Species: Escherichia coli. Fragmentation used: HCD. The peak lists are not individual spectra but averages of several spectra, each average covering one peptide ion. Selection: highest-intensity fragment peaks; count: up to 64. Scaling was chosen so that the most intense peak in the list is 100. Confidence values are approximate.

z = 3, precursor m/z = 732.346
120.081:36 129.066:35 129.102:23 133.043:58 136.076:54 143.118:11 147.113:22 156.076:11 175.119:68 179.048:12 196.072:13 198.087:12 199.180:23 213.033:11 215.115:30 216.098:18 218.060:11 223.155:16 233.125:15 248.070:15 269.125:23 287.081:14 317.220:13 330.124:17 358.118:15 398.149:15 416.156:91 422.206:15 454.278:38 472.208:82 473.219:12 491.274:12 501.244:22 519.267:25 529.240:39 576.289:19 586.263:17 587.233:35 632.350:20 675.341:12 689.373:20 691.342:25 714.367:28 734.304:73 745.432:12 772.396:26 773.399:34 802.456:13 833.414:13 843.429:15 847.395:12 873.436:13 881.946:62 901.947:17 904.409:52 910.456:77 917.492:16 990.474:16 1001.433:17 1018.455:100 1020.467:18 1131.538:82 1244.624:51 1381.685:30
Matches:
  AGSC[Carbamidomethyl]GPGNLHLINGLFDC[Carbamidomethyl]HR [very strong]
Intensity explained: 58%
From protein: Pyruvate dehydrogenase [ubiquinone] (poxB, P07003)
Location: 71-90
Assignments:
1018.455: y8
1131.538: y9
472.208: y3
910.456: y16^2
734.304: y5
175.119: y1
881.946: y15^2
133.043: Imm-C(cam)
904.409: y7
1244.624: y10
120.081: Imm-F
129.066: b2
1381.685: y11
519.267: PGNLH internal
691.342: y11^2
269.125: PGN internal
632.350: PGNLHL internal
216.098: b3
901.947: y16-NH3^2
1001.433: y8-NH3
990.474: y17^2
358.118: b4-H2O
248.070: SC[Carbamidomethyl] internal
833.414: y14^2
873.436: y15-NH3^2
847.395: y6
198.087: b3-H2O
473.219: y3 M+1
218.060: C[Carbamidomethyl]G internal